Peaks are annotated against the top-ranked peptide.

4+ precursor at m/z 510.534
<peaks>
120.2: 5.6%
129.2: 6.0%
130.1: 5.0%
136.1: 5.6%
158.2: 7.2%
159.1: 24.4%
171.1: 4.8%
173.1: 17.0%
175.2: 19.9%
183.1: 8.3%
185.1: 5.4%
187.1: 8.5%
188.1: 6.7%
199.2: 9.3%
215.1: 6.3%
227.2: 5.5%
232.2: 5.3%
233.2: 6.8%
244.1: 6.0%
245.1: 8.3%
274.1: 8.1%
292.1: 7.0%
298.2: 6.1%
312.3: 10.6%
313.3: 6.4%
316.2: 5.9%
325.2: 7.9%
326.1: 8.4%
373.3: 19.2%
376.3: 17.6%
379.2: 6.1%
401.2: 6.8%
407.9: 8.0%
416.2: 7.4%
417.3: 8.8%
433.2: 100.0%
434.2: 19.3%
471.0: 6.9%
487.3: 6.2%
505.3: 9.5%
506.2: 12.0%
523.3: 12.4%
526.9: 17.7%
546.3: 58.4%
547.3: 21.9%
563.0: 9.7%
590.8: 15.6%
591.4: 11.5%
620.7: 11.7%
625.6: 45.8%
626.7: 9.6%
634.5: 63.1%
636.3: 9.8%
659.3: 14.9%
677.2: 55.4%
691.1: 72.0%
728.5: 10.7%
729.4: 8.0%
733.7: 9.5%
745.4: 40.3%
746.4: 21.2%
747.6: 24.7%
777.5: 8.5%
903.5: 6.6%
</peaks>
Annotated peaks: 175.2 (y1) | 232.2 (y2) | 376.3 (y4) | 433.2 (y5) | 546.3 (y6) | 659.3 (y7) | 745.4 (b6) | 373.3 (b6^2+) | 526.9 (b9^2+) | 634.5 (b12^2+) | 691.1 (b13^2+) | 747.6 (b14^2+) | 158.2 (y1-17) | 215.1 (y2-17) | 416.2 (y5-17) | 728.5 (b6-17) | 625.6 (b12-18^2+) | 129.2 (a1) | 506.2 (precursor-18^4+) | 136.1 (immonium Y) | 434.2 (y5 13C) | 547.3 (y6 13C) | 746.4 (b6 13C)
Ranking:
1. RYRPGDPPLAGSLLIGGSGR	0.99
PTMs: none; Molecular formula: C89H147N29O26; Bonds covered: 9 of 19; Protein: 3-oxoacyl-acyl-carrier protein reductase FabG4 (fabG4, I7G1P3); Protein positions: 32-51; Neutral mass: 2038.107 Da; Residues the ladder does not order: R1-D6, P7-L9, A10-S12, G17-S18

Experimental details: The material is from Mycolicibacterium smegmatis. Experimental condition: material: whole cells; medium: Middlebrook 7H9; time: mid-exponential phase (OD600 0.8); genotype: wild type. The enzyme used for digestion was trypsin. Instrument | Orbitrap Fusion. MS2 resolution: low (0.5 m/z tolerance).